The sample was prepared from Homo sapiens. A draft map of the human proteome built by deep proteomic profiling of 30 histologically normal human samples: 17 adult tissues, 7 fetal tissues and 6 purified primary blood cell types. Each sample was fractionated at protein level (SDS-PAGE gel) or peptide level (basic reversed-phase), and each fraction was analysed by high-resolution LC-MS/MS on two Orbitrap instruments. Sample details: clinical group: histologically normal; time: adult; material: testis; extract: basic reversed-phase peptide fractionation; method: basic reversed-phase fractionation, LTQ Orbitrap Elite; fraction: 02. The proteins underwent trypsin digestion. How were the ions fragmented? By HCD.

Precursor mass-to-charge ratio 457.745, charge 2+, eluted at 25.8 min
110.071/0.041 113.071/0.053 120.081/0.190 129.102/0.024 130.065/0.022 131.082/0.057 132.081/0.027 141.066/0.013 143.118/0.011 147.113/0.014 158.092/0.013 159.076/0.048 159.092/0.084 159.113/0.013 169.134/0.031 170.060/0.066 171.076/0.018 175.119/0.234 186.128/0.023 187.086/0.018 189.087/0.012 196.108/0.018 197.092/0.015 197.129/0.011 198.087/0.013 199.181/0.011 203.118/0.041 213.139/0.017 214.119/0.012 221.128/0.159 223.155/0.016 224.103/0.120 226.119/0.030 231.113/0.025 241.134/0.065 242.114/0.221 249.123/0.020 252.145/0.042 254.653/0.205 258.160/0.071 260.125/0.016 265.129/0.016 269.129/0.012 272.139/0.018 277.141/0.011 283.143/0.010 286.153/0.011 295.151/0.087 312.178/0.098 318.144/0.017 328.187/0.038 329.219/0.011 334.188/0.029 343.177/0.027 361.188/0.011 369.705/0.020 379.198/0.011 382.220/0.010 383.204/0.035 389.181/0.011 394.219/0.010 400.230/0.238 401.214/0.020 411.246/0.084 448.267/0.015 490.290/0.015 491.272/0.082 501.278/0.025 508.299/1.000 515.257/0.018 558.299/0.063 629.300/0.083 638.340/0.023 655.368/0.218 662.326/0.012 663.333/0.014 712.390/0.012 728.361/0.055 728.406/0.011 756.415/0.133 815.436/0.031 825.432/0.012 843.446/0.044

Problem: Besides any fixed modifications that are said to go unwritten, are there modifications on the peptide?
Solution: No, none.

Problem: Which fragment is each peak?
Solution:
y_4 508.30
y_1 175.12
b_3-18 242.11
y_5 655.37
y_4^2 254.65
immonium F 120.08
internal-TF-28 221.13
y_6 756.42
y_2 312.18
y_2-17 295.15
y_3 411.25
y_4-17 491.27
a_2 131.08
b_2 159.08
y_7 843.45
immonium H 110.07
y_5^2 328.19
internal-PV-28 169.13
internal-PVH 334.19
internal-TF-18 231.11
y_5-17 638.34
internal-TF 249.12
y_6-18^2 369.71
internal-ST-18 171.08
b_3 260.13
y_4-18 490.29
b_2-18 141.07
y_1-17 158.09
internal-ST 189.09
y_7-18 825.43
internal-PV 197.13
b_4-18 389.18
y_3-17 394.22

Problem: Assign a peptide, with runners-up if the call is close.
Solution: ASTFPVHR
Probability: 0.99

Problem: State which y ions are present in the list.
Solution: y1, y2, y3, y4, y5, y6 and y7.

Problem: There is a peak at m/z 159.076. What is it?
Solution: m/z 159.076 is assigned as b_2, that is, the first 2 residues (AS), charge 1+.